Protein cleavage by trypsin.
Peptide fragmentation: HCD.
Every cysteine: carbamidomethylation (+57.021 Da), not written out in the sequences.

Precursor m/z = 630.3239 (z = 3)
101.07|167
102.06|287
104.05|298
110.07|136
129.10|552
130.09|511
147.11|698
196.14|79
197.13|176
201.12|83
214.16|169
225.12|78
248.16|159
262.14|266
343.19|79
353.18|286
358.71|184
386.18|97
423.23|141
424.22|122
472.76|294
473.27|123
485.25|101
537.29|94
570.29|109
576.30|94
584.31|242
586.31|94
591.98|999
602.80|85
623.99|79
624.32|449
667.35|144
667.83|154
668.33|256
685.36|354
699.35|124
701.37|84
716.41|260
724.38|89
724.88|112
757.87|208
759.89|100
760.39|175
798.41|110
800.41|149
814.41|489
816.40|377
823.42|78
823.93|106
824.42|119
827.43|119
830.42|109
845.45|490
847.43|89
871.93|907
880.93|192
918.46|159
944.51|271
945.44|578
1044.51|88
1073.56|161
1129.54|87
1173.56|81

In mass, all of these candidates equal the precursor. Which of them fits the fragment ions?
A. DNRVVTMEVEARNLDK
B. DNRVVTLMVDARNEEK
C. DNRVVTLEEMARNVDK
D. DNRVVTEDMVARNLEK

The answer is A.

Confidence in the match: 0.99
Peak identities: 591.98 y(15)+++, 871.93 b(15)++, 147.11 y(1), 945.44 b(8), 129.10 y(1)-H2O, 130.09 y(1)-NH3, 845.45 y(7), 814.41 b(14)++, 624.32 precursor-H2O+++, 816.40 b(7), 685.36 b(6), 104.05 immonium M, 472.76 y(8)++, 102.06 immonium E, 944.51 y(8), 262.14 y(2), 716.41 y(6), 668.33 b(6)-NH3, 584.31 b(5), 757.87 b(13)++, 358.71 y(6)++, 1073.56 y(9), 667.35 b(6)-H2O, 423.23 y(7)++, 827.43 y(7)-H2O, 485.25 b(4), 386.18 b(3), 537.29 y(9)++, 1044.51 b(9), 602.80 y(10)++, 201.12 int. VT, 1173.56 b(10), 343.19 b(6)++